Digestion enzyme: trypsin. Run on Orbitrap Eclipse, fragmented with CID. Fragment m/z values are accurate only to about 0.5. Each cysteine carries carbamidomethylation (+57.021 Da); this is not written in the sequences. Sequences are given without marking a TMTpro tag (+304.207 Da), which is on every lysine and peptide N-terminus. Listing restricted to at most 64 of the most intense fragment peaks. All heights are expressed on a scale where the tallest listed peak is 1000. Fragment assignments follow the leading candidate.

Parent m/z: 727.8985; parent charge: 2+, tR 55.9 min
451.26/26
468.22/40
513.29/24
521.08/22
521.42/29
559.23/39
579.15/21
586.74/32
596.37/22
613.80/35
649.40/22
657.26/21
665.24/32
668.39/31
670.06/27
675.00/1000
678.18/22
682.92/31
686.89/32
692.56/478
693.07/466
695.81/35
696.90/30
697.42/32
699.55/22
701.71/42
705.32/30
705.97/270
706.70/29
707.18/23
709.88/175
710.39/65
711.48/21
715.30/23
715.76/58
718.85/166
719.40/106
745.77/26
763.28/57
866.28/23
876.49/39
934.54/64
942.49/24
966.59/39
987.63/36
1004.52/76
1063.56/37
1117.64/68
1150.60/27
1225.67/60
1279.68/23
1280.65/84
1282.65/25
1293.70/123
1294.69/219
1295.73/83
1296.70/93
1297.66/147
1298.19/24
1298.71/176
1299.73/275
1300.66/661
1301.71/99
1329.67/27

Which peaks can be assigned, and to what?
451.26 = y3 +LYR; 692.56 = y5 +LQ; 934.54 = y7 +QN; 1063.56 = y8 +E; 521.42 = b2 +SE; 649.40 = b3 +Q; 876.49 = b5 +NL; 1004.52 = b6 +Q; 1117.64 = b7 +L; 1280.65 = b8 +Y; 718.85 = p-H2O^2+

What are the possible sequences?
SEQNLQLYR, very high, 99%

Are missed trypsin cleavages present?
Missed sites: 0.

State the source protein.
N-acetyltransferase domain-containing protein (KY5_1350c, A0A291Q4D2), residues 125 to 133.

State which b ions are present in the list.
b2, b3, b5, b6, b7 and b8.